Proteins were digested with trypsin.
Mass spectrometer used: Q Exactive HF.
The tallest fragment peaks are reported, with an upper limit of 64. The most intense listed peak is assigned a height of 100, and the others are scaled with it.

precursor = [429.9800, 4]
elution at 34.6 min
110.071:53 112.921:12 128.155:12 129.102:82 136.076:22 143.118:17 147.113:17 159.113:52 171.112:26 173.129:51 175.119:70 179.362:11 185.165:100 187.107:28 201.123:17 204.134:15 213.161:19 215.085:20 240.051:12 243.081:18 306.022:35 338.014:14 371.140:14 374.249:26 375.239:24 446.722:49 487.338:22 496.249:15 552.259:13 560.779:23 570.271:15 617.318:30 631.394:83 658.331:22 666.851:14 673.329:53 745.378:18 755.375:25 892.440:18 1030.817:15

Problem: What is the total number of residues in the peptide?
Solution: It contains 15 residues.

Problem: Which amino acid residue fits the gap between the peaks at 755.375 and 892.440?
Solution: Delta = 137.065; match: histidine (H) (residue mass 137.059).

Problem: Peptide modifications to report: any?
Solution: No modifications to list.

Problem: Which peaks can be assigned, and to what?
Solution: imm(H) at 110.071 | y1+ at 175.119 | a2+ at 185.165 | b2+ at 213.161 | y7++ at 446.722 | y8++ at 496.249 | y4-H2O+ at 552.259 | y9++ at 560.779 | y4+ at 570.271 | y10++ at 617.318 | y11-NH3++ at 658.331 | y11++ at 666.851 | y6+ at 755.375 | y7+ at 892.440

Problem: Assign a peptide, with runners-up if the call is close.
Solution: VLGDVIEVHGKHEER (99%)

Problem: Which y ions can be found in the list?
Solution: y1, y4, y6, y7, y8, y9, y10 and y11.

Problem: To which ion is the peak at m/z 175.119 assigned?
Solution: m/z 175.119 is labelled y1+, which refers to the last residue (R), charge 1+.

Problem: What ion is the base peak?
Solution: At m/z 185.165: a2+, corresponding to the first 2 residues (VL), charge 1+, minus CO.